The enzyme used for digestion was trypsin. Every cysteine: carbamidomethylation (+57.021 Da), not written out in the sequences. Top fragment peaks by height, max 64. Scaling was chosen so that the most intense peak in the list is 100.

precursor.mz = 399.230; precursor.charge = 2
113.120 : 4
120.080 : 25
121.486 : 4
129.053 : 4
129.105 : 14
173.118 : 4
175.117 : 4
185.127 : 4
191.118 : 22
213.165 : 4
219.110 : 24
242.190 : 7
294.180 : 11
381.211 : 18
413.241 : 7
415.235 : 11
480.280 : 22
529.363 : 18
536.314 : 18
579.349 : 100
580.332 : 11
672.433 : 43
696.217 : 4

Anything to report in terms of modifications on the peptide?
Modifications to report: none.

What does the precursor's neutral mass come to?
796.445 Da, from (m/z − 1.00728) × 2.

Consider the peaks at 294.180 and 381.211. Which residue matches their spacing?
The observed gap, 87.031, agrees with the residue mass of serine (S), 87.032.

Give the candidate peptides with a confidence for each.
AFVVSFK
Match confidence: near certain
Close rivals: nothing close

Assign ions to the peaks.
579.349 is y5; 120.080 is imm(F); 219.110 is b2; 480.280 is y4; 191.118 is a2; 381.211 is y3; 294.180 is y2

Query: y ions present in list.
y2, y3, y4 and y5.